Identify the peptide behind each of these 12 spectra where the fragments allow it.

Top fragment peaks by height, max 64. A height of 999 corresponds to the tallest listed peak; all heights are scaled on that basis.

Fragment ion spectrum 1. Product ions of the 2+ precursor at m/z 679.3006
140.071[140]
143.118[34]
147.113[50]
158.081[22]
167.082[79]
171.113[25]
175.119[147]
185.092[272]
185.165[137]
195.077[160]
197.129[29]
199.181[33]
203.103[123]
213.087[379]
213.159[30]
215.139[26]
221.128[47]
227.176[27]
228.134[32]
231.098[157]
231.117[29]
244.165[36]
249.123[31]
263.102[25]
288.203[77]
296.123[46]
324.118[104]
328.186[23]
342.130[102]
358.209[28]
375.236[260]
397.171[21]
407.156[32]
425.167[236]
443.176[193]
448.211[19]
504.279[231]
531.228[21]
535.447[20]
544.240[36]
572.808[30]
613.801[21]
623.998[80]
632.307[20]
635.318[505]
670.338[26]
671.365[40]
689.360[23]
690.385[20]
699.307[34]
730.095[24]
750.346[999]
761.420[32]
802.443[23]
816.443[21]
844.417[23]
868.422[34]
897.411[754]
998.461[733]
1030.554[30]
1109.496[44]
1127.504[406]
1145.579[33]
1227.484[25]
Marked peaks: y1 +R = 175.119 | y2 +L = 288.203 | y3 +S = 375.236 | y4 +E = 504.279 | y5 +M = 635.318 | y6 +D = 750.346 | y7 +F = 897.411 | y8 +T = 998.461 | y9 +E = 1127.504 | b2 +ET = 231.098 | y3-NH3 = 358.209 | y9-H2O = 1109.496 | b2-H2O = 213.087 | b3-H2O = 342.130 | b4-H2O = 443.176 | a2 = 203.103 | int(TF-CO) = 221.128 | int(TF) = 249.123 | int(FD) = 263.102
Leading candidate: ETETFDMESLR
Confidence in the match: confident
Matched intensity: 70%; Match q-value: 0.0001; Order taken from the database: E1-T2

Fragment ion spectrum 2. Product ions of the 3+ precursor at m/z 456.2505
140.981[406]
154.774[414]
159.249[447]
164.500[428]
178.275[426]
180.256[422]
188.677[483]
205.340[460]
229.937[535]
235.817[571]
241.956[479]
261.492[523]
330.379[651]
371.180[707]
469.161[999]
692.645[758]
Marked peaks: no ion series assigned
Leading candidate: EYFTSLTKHLK
Confidence in the match: tentative

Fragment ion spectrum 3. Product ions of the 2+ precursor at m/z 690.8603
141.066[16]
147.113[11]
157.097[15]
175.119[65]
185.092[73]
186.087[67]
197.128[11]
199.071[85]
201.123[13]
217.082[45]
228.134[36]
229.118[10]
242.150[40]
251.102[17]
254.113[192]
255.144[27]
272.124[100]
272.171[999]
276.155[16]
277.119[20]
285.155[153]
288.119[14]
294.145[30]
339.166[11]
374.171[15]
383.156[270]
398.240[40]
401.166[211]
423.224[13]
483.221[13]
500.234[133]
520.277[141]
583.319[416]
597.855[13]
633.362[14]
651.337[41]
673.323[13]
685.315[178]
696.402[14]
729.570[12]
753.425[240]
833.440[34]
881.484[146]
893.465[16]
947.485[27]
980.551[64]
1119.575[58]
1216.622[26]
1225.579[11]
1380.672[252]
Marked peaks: y1 +R = 175.119 | y2 +P = 272.171 | y5 +PVD = 583.319 | y6 +L = 696.402 | y7 +G = 753.425 | y8 +Q = 881.484 | y9 +V = 980.551 | b2 +[Acetyl]-AA = 185.092 | b3 +S = 272.124 | b4 +E = 401.166 | b5 +V = 500.234 | b7 +QG = 685.315 | y2-NH3 = 255.144 | b3-H2O = 254.113 | b4-H2O = 383.156 | a2 = 157.097 | int(QG) = 186.087 | int(PV) = 197.128 | int(SE-H2O) = 199.071 | int(EV-CO) = 201.123 | int(SE) = 217.082 | int(VQ) = 228.134 | int(EV) = 229.118 | int(VQG) = 285.155 | int(ASE) = 288.119 | int(VQGL) = 398.240
Leading candidate: [Acetyl]-AASEVQGLPVDPR
Confidence in the match: confident
Matched intensity: 81%; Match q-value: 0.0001; Order taken from the database: A1-A2, P9-D11

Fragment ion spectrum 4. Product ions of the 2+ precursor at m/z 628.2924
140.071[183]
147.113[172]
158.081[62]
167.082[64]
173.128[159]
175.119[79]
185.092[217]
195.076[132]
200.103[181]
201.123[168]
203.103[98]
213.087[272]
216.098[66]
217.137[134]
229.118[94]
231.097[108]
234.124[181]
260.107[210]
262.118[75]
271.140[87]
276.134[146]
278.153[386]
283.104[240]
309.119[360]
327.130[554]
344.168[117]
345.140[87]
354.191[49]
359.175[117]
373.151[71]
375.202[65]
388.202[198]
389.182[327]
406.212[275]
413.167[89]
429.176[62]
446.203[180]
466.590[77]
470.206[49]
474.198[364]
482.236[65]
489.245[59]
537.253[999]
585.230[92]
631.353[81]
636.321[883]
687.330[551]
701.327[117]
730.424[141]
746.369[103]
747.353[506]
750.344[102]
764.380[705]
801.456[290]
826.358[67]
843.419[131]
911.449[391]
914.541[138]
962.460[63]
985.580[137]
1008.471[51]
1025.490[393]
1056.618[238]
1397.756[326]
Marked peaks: y1 +K = 147.113 | y2 +M = 278.153 | y3 +Q = 406.212 | y4 +M = 537.253 | y5 +V = 636.321 | y6 +Q = 764.380 | y7 +F = 911.449 | y8 +N = 1025.490 | b2 +ET = 231.097 | b3 +N = 345.140 | y3-H2O = 388.202 | y3-NH3 = 389.182 | y6-NH3 = 747.353 | y8-NH3 = 1008.471 | b2-H2O = 213.087 | b3-H2O = 327.130 | b4-H2O = 474.198 | b6-H2O = 701.327 | a2 = 203.103 | int(TN) = 216.098 | int(NF-CO) = 234.124 | int(MQ) = 260.107 | int(NF) = 262.118 | int(FQ) = 276.134 | int(QVM) = 359.175 | int(FQV) = 375.202 | int(NFQV) = 489.245
Leading candidate: ETNFQVMQMK
Confidence in the match: confident
Matched intensity: 59%; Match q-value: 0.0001; Order taken from the database: E1-T2

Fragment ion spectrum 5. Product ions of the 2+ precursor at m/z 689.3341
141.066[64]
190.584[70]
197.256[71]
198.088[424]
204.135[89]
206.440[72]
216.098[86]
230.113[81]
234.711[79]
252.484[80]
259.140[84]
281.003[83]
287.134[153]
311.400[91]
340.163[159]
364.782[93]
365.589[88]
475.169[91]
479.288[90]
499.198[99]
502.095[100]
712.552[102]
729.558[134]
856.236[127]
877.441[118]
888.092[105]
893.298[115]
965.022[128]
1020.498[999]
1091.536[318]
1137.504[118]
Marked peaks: y2 +GK = 204.135 | y11 = 1020.498 | y12 +A = 1091.536 | b3 +GTG = 216.098 | b4 +A = 287.134 | b2-H2O = 141.066 | b3-H2O = 198.088 | b5-H2O = 340.163 | a4 = 259.140 | int(QT) = 230.113
Leading candidate: GTGAAGSSQTGDALGK
Confidence in the match: fairly confident
Matched intensity: 54%; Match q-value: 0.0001; Order taken from the database: G1-G3, G6-L14, G15-K16

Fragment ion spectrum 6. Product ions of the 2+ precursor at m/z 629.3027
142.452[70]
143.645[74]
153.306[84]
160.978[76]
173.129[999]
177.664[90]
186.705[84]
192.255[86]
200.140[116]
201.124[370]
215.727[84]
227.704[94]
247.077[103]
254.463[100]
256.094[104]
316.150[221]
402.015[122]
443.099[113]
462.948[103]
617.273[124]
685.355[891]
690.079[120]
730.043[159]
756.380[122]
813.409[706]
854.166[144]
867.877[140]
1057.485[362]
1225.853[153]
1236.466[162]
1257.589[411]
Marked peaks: y6 = 685.355 | y7 +A = 756.380 | y8 +G = 813.409 | y10 +DE = 1057.485 | b2 +SL = 201.124 | b3 +D = 316.150 | a2 = 173.129 | prec = 1257.589
Leading candidate: SLDEGAPQDTPK
Confidence in the match: fairly confident
Matched intensity: 62%; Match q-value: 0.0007; Order taken from the database: S1-L2, P7-K12

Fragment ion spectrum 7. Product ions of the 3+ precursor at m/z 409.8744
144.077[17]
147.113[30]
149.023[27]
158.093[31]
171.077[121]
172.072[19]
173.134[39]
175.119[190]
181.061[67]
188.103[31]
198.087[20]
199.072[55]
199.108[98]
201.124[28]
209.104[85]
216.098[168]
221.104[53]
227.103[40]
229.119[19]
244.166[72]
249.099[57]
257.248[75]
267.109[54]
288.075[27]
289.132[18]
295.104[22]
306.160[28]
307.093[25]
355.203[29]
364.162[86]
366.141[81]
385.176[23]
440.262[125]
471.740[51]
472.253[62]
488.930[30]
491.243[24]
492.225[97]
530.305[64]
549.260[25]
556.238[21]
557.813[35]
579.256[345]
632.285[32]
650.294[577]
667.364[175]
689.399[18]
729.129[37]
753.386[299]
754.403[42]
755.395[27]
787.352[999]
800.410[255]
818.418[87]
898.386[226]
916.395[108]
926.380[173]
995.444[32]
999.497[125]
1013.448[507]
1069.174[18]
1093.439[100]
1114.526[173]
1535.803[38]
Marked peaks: y1 +R = 175.119 | y4 +QNL = 530.305 | y5 +H = 667.364 | y6 +S = 754.403 | y8^2+ +ST = 471.740 | y9 +G = 999.497 | y10 +D = 1114.526 | b2 +LD = 229.119 | y1-NH3 = 158.093 | y9-H2O^2+ = 491.243 | a2 = 201.124
Leading candidate: LDGSTSHQNLR
Confidence in the match: fairly confident
Matched intensity: 14%; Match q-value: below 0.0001; Order taken from the database: S4-T5, Q8-L10

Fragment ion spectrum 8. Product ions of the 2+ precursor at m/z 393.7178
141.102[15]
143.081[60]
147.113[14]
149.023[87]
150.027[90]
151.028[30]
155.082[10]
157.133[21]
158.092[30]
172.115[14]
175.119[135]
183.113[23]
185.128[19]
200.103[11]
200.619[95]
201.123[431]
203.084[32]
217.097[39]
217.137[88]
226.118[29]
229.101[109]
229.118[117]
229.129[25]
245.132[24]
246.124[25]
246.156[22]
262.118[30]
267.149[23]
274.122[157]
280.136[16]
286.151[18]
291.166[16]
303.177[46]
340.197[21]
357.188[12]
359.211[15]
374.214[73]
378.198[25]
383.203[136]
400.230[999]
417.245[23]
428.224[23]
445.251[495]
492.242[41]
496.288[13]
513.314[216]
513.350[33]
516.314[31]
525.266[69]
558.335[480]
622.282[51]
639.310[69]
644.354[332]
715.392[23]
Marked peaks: y1 +R = 175.119 | y2 +A = 246.156 | y3 +G = 303.177 | y4 +P = 400.230 | y4^2+ = 200.619 | y5 +L = 513.314 | y6 +M = 644.354 | y7 +A = 715.392 | b2 +AA = 143.081 | b3 +M = 274.122 | y1-NH3 = 158.092 | y2-NH3 = 229.129 | y3-NH3 = 286.151 | y4-NH3 = 383.203 | y5-NH3 = 496.288 | a3 = 246.124 | int(PG) = 155.082 | int(AM) = 203.084 | int(ML-CO) = 217.137 | int(PGA) = 226.118 | int(ML) = 245.132
Leading candidate: AAMLPGAR
Confidence in the match: confident
Matched intensity: 49%; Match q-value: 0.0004; Order taken from the database: none

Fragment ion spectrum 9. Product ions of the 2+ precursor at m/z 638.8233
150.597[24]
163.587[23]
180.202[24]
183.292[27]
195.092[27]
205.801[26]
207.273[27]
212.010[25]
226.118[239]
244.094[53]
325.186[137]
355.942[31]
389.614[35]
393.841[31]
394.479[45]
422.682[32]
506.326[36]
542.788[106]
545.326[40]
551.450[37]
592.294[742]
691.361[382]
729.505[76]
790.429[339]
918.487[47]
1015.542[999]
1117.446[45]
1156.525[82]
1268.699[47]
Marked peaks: y6 = 592.294 | y7 +V = 691.361 | y8 +V = 790.429 | y9 +Q = 918.487 | y10 +P = 1015.542 | y11-H2O^2+ = 542.788 | b3-H2O = 244.094 | int(PQ) = 226.118 | int(PQV) = 325.186
Leading candidate: SSSPQVVPSSSSK
Confidence in the match: fairly confident
Matched intensity: 80%; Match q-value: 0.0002; Order taken from the database: P8-K13

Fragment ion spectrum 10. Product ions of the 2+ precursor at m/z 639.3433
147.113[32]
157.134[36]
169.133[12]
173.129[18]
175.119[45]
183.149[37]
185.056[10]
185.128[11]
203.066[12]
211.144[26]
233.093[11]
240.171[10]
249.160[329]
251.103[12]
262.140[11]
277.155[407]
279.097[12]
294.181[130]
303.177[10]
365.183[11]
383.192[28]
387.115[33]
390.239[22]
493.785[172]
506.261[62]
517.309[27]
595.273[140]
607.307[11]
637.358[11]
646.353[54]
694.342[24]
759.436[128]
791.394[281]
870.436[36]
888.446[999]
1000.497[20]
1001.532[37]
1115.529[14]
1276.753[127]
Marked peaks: y1 +K = 147.113 | y2 +F = 294.181 | y4 +PD = 506.261 | y5 +T = 607.307 | y6 +S = 694.342 | y7 +P = 791.394 | y8 +P = 888.446 | y9 +L = 1001.532 | b2 +LY = 277.155 | b3 +L = 390.239 | y8-H2O = 870.436 | a2 = 249.160 | int(LP-CO) = 183.149 | int(LP) = 211.144 | int(PPST) = 383.192 | int(PPSTPD) = 595.273
Leading candidate: LYLPPSTPDFK
Confidence in the match: confident
Matched intensity: 76%; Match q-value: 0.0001; Order taken from the database: L1-Y2, P8-D9

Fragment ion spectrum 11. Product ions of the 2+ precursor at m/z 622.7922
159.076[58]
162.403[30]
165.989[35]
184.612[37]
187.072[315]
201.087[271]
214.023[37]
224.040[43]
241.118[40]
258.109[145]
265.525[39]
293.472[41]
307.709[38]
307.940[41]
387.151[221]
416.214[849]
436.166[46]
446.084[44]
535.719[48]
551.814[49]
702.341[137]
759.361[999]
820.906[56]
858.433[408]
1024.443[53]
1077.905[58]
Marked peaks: y4 = 416.214 | y8 = 702.341 | y9 +G = 759.361 | y10 +V = 858.433 | b2 +GE = 187.072 | b3 +A = 258.109 | b4 +E = 387.151 | a2 = 159.076 | int(EA) = 201.087
Leading candidate: GEAEVGGTGAPGDK
Confidence in the match: fairly confident
Matched intensity: 82%; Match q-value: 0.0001; Order taken from the database: G1-E2, G7-A10, P11-K14

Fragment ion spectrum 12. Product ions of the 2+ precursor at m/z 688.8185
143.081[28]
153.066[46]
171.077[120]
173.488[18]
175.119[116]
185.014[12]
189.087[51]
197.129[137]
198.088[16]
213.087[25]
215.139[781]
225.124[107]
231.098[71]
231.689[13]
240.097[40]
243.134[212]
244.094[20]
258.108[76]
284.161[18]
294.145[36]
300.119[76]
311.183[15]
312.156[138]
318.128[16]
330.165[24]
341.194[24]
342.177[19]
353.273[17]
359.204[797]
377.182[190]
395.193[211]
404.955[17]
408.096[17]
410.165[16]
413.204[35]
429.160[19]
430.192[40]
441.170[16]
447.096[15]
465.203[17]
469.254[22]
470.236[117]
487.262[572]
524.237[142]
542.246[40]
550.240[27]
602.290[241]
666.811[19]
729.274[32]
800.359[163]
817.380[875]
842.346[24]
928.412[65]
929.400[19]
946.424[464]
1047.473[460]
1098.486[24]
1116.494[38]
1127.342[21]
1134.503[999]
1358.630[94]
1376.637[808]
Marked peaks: y1 +R = 175.119 | y3 +PS = 359.204 | y4 +Q = 487.262 | y5 +D = 602.290 | y7 +QS = 817.380 | y8 +E = 946.424 | y9 +T = 1047.473 | y9^2+ = 524.237 | y10 +S = 1134.503 | b2 +EL = 243.134 | b3 +S = 330.165 | y3-H2O = 341.194 | y3-NH3 = 342.177 | y4-H2O = 469.254 | y4-NH3 = 470.236 | y7-NH3 = 800.359 | y8-H2O = 928.412 | y8-NH3 = 929.400 | y8-NH3^2+ = 465.203 | y10-H2O = 1116.494 | b2-H2O = 225.124 | b3-H2O = 312.156 | b4-H2O = 413.204 | b5-H2O = 542.246 | a2 = 215.139 | prec = 1376.637 | int(ST-H2O) = 171.077 | int(ST) = 189.087 | int(TE-H2O) = 213.087 | int(TE) = 231.098 | int(EQ-H2O) = 240.097 | int(DQ) = 244.094 | int(EQ) = 258.108 | int(STE-H2O) = 300.119 | int(STE) = 318.128
Leading candidate: ELSTEQSDQPSR
Confidence in the match: confident
Matched intensity: 87%; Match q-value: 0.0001; Order taken from the database: E1-L2, Q6-S7, P10-S11

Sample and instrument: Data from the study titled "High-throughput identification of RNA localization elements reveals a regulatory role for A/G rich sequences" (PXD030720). Origin (species): Mus musculus. Protease: trypsin. Instrument: Q Exactive HF. Fragment m/z values are singly charged equivalents where a charge could be assigned, and as recorded otherwise.